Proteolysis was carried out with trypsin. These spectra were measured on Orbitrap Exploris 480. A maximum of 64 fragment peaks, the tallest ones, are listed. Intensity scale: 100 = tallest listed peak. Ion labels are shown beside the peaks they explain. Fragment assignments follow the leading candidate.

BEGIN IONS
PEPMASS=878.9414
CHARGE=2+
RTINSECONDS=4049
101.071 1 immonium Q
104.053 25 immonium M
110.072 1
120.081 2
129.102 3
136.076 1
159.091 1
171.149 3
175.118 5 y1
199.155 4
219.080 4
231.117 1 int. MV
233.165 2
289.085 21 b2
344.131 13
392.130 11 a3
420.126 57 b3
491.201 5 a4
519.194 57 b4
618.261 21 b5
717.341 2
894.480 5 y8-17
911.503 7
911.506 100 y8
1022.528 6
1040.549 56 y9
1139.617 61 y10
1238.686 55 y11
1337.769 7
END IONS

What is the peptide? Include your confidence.
(+42.01)-MDMVVVEPQQNVVAR 99%

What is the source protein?
Perilipin (EOD39_4928, A0A444UGI5, Acipenser ruthenus), residues 1 to 15; number of other genes with the same peptide: 1.

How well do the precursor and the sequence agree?
Calculation gives m/z 878.9397, hence an error of +2.0 ppm.

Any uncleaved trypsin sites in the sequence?
No, none.

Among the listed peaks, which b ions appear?
b2, b3, b4 and b5.